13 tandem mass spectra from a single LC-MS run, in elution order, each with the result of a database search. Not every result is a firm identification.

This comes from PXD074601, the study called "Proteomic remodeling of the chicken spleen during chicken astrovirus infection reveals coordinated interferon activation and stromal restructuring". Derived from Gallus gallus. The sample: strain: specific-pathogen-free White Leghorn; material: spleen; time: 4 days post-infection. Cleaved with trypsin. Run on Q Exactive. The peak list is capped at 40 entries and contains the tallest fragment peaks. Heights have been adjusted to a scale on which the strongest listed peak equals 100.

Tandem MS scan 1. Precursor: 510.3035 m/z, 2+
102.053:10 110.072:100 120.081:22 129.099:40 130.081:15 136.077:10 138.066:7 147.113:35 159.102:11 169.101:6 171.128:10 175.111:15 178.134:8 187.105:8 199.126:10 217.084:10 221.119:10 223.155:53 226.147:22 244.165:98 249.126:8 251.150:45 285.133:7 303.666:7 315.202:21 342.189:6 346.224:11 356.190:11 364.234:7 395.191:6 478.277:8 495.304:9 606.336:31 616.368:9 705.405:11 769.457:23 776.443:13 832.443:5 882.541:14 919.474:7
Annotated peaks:
ion	m/z
y1 +K	147.113
y2 +P	244.165
y3 +A	315.202
y7	769.457
y8 +L	882.541
b2 +HL	251.150
b3 +L	364.234
b4 +N	478.277
b5 +Q	606.336
b6 +V	705.405
b7 +A	776.443
y4-NH3^2	199.126
b3-H2O	346.224
a2	223.155
internal-LNQ	356.190
immonium H	110.072
First choice: HLLNQVAPK
Confidence in the match: firm, 99%
Other contenders: none found
Chemical formula: C46H78N14O12 | Monoisotopic mass: 1018.5924 Da | Bond coverage: 8 of 8

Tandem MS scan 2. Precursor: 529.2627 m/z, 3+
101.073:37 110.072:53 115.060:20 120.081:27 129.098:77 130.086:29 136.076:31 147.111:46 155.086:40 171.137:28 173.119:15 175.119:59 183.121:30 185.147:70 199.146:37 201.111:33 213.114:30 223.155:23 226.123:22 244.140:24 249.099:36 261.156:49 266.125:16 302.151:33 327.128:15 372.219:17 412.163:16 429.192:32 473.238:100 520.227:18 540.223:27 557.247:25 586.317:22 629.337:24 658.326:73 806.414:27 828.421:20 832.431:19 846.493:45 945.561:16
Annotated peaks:
ion	m/z
y1 +K	147.111
y2 +N	261.156
y4 +PD	473.238
y5 +L	586.317
y8 +GGQ	828.421
b2 +QH	266.125
b3 +Y	429.192
b4 +Q	557.247
y1-NH3	130.086
b2-NH3	249.099
b3-NH3	412.163
b4-NH3	540.223
internal-PDN	327.128
immonium H	110.072
immonium Y	136.076
First choice: QHYQVTGGQLPDNK with an M+1 precursor
Confidence in the match: firm, 99%
Other contenders: none found
Chemical formula: C68H105N21O23 | Monoisotopic mass: 1583.7692 Da | Bond coverage: 8 of 13

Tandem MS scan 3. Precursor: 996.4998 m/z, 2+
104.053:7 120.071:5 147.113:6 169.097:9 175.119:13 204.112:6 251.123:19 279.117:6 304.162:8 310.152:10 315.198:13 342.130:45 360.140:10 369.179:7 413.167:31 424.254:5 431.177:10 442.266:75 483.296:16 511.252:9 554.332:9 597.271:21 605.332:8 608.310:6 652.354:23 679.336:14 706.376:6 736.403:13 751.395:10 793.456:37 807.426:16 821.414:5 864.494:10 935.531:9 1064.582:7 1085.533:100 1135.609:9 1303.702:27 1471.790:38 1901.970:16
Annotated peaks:
ion	m/z
y1 +K	147.113
y5	483.296
y6 +A	554.332
y9 +PAA	793.456
y10 +A	864.494
y11 +A	935.531
y12 +E	1064.582
y13 +A	1135.609
y15 +PA	1303.702
y15^2	652.354
y17 +PA	1471.790
y17^2	736.403
internal-PAAE	369.179
internal-PAAEAA	511.252
immonium M	104.053
First choice: MSETAPAPAAEAAPAAAPAPAK with an M+1 precursor
Confidence in the match: firm, 99%
Other contenders: none found
Chemical formula: C86H139N23O29S | Monoisotopic mass: 1989.9830 Da | Bond coverage: 10 of 21

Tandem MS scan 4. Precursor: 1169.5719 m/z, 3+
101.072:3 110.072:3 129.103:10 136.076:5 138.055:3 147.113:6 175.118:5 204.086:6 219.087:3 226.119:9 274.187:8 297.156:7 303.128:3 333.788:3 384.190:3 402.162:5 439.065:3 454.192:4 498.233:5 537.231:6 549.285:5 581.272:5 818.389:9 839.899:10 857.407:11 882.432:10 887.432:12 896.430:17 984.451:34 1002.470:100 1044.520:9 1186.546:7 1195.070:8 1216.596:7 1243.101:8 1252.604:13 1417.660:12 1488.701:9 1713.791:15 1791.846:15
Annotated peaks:
ion	m/z
y1 +K	147.113
y5	549.285
y8 +GPD	818.389
y10 +PS	1002.470
y12 +TI	1216.596
y14 +SN	1417.660
y15 +A	1488.701
y17^2 +PQ	857.407
b4	402.162
b9	984.451
b16^2	839.899
b17 +L	1791.846
b17^2	896.430
b20^2 +PQA	1044.520
y1-H2O	129.103
y25-NH3^2	1252.604
b11-NH3^2	581.272
b17-H2O^2	887.432
b23-H2O^2	1186.546
b24-H2O^2	1243.101
internal-PQ	226.119
internal-PQA	297.156
internal-SNT	303.128
internal-PSGPD	454.192
immonium Q	101.072
immonium H	110.072
immonium Y	136.076
First choice: TGQDYKPGHPPVAQDSLPQASNTIPSGPDTTEAK with an M+2 precursor
Confidence in the match: good, 90%
Other contenders: none found
Chemical formula: C150H234N42O55 | Monoisotopic mass: 3503.6805 Da | Bond coverage: 11 of 33

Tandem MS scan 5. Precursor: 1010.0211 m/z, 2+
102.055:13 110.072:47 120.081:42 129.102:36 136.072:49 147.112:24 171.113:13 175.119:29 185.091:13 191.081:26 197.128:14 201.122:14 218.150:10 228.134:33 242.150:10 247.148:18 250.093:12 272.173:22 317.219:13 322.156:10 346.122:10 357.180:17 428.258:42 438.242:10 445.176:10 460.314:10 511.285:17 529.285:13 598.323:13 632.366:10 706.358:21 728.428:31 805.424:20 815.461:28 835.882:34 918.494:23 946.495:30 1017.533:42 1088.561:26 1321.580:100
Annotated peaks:
ion	m/z
y1 +K	147.112
y2 +A	218.150
y3 +V	317.219
y8	728.428
y9 +S	815.461
y10 +M	946.495
y11 +A	1017.533
y12 +A	1088.561
b3 +GAV	228.134
y1-H2O	129.102
y2-NH3	201.122
internal-AAV	242.150
internal-SEE	346.122
internal-PTAAAV	511.285
immonium E	102.055
First choice: GAVLSEEELAAMSPTAAAVAK with an M+3 precursor
Confidence in the match: firm, 99%
Other contenders: none found
Chemical formula: C86H146N22O31S | Monoisotopic mass: 2015.0245 Da | Bond coverage: 9 of 20

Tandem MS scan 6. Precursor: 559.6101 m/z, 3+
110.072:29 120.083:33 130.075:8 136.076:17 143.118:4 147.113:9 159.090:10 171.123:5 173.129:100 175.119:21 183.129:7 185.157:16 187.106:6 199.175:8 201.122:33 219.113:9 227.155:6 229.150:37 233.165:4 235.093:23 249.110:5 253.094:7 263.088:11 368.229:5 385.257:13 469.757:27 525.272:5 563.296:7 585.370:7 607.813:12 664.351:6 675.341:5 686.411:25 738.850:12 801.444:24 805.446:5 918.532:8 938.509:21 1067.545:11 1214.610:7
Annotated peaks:
ion	m/z
y1 +R	175.119
y3 +PL	385.257
y5 +SL	585.370
y6 +T	686.411
y7 +D	801.444
y8 +H	938.509
y8^2	469.757
y9 +E	1067.545
y10 +F	1214.610
y10^2	607.813
y11^2 +I	664.351
y12^2 +C[Methylthio]	738.850
b2 +SL	201.122
y3-NH3	368.229
y9-H2O^2	525.272
a2	173.129
internal-LC[Methylthio]-CO	235.093
internal-HD	253.094
internal-LC[Methylthio]	263.088
immonium H	110.072
immonium F	120.083
First choice: SLC[Methylthio]IFEHDTSLPLR
Confidence in the match: firm, 99%
Other contenders: none found
Chemical formula: C73H117N19O22S2 | Monoisotopic mass: 1675.8062 Da | Bond coverage: 10 of 13

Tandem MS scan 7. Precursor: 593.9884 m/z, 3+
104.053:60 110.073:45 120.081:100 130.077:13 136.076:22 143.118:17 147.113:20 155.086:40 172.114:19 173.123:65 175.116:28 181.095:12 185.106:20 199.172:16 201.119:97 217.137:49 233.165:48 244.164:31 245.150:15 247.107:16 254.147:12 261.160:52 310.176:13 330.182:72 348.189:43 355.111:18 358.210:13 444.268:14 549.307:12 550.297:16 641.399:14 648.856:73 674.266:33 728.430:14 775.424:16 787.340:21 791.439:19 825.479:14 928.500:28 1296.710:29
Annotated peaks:
ion	m/z
y1 +R	175.116
y4 +FLD	550.297
y6 +QL	791.439
y7 +H	928.500
y11	1296.710
y11^2	648.856
y14^2 +PGV	775.424
internal-PGV	254.147
immonium M	104.053
immonium H	110.073
immonium F	120.081
First choice: MPPGVPSAIHQLFLDR with an M+2 precursor
Confidence in the match: good, 90%
Other contenders: none found
Chemical formula: C81H128N22O21S | Monoisotopic mass: 1776.9345 Da | Bond coverage: 6 of 15

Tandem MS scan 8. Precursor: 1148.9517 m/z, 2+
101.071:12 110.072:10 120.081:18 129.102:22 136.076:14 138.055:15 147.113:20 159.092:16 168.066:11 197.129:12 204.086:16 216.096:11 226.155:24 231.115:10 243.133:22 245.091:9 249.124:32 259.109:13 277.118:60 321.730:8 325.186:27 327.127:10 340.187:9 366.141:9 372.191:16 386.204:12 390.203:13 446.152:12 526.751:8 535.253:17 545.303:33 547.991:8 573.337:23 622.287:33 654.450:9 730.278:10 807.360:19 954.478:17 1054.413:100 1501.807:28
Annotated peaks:
ion	m/z
y1 +K	147.113
y4 +MQE	535.253
y5 +S	622.287
y8 +PC[Methylthio]W	1054.413
b2 +EF	277.118
b3 +L	390.203
y1-H2O	129.102
y3-H2O	386.204
b2-H2O	259.109
b3-H2O	372.191
a2	249.124
internal-SQ	216.096
internal-LE	243.133
internal-SQDD	446.152
immonium Q	101.071
immonium F	120.081
immonium Y	136.076
immonium W	159.092
First choice: EFLESQDDYDPC[Methylthio]WSMQEK with an M+1 precursor
Confidence in the match: good, 90%
Other contenders: none found
Chemical formula: C98H138N22O36S3 | Monoisotopic mass: 2294.8806 Da | Bond coverage: 6 of 17

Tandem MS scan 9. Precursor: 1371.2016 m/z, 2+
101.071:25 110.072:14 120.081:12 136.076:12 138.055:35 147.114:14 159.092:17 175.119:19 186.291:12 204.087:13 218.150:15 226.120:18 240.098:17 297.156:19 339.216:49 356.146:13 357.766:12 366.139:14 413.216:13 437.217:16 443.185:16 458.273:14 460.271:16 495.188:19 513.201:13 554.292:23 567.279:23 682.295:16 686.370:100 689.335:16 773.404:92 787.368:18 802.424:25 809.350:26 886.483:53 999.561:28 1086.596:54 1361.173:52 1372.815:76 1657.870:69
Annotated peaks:
ion	m/z
y1 +K	147.114
y2 +A	218.150
y4 +EL	460.271
y6 +PE	686.370
y7 +S	773.404
y8 +L	886.483
y9 +L	999.561
y10 +S	1086.596
y16	1657.870
b4	443.185
b2-H2O	240.098
b5-NH3	513.201
b8-NH3	809.350
a1	101.071
internal-PQA	297.156
internal-PEE	356.146
internal-PQASAV	554.292
First choice: QEQGSPQASAVSGQSVISLLSPEELAK with an M+1 precursor
Confidence in the match: good, 85%
Other contenders: none found
Chemical formula: C116H194N32O44 | Monoisotopic mass: 2739.3927 Da | Bond coverage: 10 of 26

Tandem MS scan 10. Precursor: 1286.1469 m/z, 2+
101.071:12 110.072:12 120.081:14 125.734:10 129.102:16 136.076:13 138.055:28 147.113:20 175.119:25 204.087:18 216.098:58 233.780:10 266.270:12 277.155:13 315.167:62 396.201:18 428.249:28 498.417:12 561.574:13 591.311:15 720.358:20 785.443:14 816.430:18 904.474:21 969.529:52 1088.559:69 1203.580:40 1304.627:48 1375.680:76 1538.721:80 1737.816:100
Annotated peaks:
ion	m/z
y1 +K	147.113
y9	1088.559
y10 +D	1203.580
y11 +T	1304.627
y12 +A	1375.680
y13 +Y	1538.721
y15 +AQ	1737.816
b2 +TN	216.098
b3 +V	315.167
b4 +L	428.249
b5 +Y	591.311
b6 +E	720.358
b8 +LA	904.474
y1-H2O	129.102
y8-H2O	969.529
internal-LY	277.155
immonium Q	101.071
immonium Y	136.076
First choice: TNVLYELAQYATDTGEQEQLRK with an M+1 precursor
Confidence in the match: firm, 99%
Other contenders: none found
Chemical formula: C111H176N30O40 | Monoisotopic mass: 2569.2660 Da | Bond coverage: 13 of 21

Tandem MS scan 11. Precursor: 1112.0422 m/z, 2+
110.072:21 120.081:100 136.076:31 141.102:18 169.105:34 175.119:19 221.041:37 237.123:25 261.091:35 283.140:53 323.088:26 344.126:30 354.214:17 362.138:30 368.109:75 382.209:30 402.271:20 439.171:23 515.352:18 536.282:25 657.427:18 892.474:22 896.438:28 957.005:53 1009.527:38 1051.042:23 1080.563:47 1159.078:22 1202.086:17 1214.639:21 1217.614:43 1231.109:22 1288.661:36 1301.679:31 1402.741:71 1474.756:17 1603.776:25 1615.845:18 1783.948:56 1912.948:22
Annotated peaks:
ion	m/z
y4	402.271
y5 +L	515.352
y7 +AA	657.427
y13	1301.679
y14 +T	1402.741
y16 +NV	1615.845
y18 +PA	1783.948
y18^2	892.474
b2 +C[Methylthio]A	221.041
b3 +F	368.109
internal-PAN	283.140
internal-PANV	382.209
immonium F	120.081
First choice: C[Methylthio]AFAPANVTSAEEVEAALALAK with an M+1 precursor
Confidence in the match: good, 90%
Other contenders: none found
Chemical formula: C96H156N24O32S2 | Monoisotopic mass: 2221.0759 Da | Bond coverage: 9 of 21

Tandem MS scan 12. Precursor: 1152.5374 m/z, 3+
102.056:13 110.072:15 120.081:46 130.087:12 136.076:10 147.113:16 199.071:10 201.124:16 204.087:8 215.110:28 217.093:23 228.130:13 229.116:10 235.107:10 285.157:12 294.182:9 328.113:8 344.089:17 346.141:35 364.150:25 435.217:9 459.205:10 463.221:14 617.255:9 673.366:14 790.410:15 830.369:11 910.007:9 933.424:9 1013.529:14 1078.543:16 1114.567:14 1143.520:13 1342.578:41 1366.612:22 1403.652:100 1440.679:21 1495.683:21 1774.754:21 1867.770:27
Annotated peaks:
ion	m/z
y1 +K	147.113
y9	1114.567
y23^2	1403.652
b2 +FS	235.107
b3 +E	364.150
b4 +V	463.221
y1-NH3	130.087
b3-H2O	346.141
internal-VGQ	285.157
immonium E	102.056
immonium H	110.072
immonium F	120.081
immonium Y	136.076
First choice: FSEVGQPMSFTLEFHFEPNDYFTNEVLTK with an M+2 precursor
Confidence in the match: good, 85%
Other contenders: none found
Chemical formula: C160H225N35O49S | Monoisotopic mass: 3452.5911 Da | Bond coverage: 6 of 28

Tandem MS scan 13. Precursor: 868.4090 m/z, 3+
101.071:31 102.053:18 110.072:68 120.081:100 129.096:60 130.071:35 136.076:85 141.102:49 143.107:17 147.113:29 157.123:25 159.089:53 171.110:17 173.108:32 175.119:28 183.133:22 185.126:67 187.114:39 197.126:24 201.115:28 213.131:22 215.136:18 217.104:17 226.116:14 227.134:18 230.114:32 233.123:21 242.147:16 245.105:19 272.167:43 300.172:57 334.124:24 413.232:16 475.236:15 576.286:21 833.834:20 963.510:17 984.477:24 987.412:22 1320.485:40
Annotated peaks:
ion	m/z
y1 +R	175.119
y4 +GWG	475.236
y5 +T	576.286
y8 +C[Methylthio]YV	987.412
b2 +LA	185.126
b3 +C[Methylthio]	334.124
immonium E	102.053
immonium Y	136.076
immonium W	159.089
First choice: LAC[Methylthio]LPPAESILSSNTAC[Methylthio]YVTGWGR with an M+2 precursor
Confidence in the match: fair, 75%
Other contenders: none found